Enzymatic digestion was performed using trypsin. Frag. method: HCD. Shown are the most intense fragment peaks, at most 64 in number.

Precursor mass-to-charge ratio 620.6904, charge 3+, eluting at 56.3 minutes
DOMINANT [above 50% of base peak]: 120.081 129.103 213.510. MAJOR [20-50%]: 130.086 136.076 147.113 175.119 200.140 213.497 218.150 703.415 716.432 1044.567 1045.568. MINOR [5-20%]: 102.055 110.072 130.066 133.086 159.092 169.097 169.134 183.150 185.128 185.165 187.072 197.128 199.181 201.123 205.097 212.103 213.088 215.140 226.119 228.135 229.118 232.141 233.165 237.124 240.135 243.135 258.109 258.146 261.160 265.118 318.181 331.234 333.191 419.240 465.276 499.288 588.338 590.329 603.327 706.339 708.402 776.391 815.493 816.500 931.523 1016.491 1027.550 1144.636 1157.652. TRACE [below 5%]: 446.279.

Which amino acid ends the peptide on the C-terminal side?
Lysine [K].

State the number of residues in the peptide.
17 amino acid residues.

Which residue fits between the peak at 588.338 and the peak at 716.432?
The match is lysine (K): gap 128.094, residue mass 128.095.

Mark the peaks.
102.055 Imm-E | 120.081 Imm-F | 129.103 y1-H2O | 130.086 y1-NH3 | 147.113 y1 | 169.097 b2-NH3 | 200.140 y2-H2O | 201.123 y2-NH3 | 218.150 y2 | 240.135 internal LSG-H2O | 258.146 internal LSG | 318.181 internal GFL | 331.234 y3 | 333.191 b3 | 446.279 b4 | 465.276 y8++ | 499.288 internal KQEL | 588.338 y5 | 590.329 b6 | 703.415 b7 | 716.432 y6 | 815.493 y7 | 816.500 b8 | 931.523 b9 | 1027.550 b10-H2O | 1044.567 y9 | 1045.568 b10 | 1144.636 b11 | 1157.652 y10

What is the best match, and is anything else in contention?
* KGFLSGLLDNVKQELAK	near certain, 99%

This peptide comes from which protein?
Mitochondrial import inner membrane translocase subunit TIM44 (TIMM44, O43615, Homo sapiens), residues 57 to 73.

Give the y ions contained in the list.
y1, y2, y3, y5, y6, y7, y8, y9 and y10.

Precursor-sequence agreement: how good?
The computed m/z is 620.6912; the error is therefore -1.2 ppm.